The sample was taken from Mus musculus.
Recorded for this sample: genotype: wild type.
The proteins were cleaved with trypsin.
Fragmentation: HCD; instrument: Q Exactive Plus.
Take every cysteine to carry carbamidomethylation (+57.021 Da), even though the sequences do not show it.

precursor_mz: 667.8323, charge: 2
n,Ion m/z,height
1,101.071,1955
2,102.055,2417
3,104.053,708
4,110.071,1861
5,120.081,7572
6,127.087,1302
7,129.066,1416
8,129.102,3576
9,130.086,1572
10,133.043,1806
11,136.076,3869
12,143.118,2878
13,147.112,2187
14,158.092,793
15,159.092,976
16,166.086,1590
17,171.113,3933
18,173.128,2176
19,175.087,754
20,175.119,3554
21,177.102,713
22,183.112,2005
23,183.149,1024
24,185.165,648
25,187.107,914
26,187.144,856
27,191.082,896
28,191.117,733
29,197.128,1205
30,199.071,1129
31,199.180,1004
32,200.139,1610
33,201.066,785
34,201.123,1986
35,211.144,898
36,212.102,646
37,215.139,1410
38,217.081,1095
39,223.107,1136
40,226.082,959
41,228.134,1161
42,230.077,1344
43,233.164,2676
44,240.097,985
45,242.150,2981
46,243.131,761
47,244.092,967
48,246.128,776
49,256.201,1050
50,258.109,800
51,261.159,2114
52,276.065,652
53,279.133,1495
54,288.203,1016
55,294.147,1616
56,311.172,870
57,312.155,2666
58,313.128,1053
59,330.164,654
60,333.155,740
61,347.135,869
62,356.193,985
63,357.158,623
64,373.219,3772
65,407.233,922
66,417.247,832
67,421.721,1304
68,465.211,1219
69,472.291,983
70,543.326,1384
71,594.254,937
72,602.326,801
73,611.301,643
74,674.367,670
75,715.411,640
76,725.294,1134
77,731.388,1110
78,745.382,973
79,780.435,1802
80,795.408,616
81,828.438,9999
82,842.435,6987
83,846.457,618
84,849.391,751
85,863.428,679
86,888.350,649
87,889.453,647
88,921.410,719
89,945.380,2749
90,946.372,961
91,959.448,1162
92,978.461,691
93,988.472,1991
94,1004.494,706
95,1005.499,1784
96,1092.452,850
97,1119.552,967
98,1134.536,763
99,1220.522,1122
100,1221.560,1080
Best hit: LSEYPNVDELR
Estimated probability: 99%
Mods: none
Formula: C58H91N15O21
Precursor error: -1.0 ppm
Share of listed intensity explained: 24%
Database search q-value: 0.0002
Protein: Rho guanine nucleotide exchange factor 12 (Arhgef12, Q8R4H2)
Position in protein: 1001-1011
Neutral mass: 1333.650 Da
Marked peaks: imm E 102.055; imm Y 136.076; y1-NH3 158.092; a2 173.128; y1 175.119; b2-H2O 183.112; b2 201.123; y2 288.203; internal-PNV 311.172; b3-H2O 312.155; b3 330.164; y3 417.247; y7++ 421.721; y6 745.382; y7 842.435; y8-NH3 988.472; y8 1005.499; y9 1134.536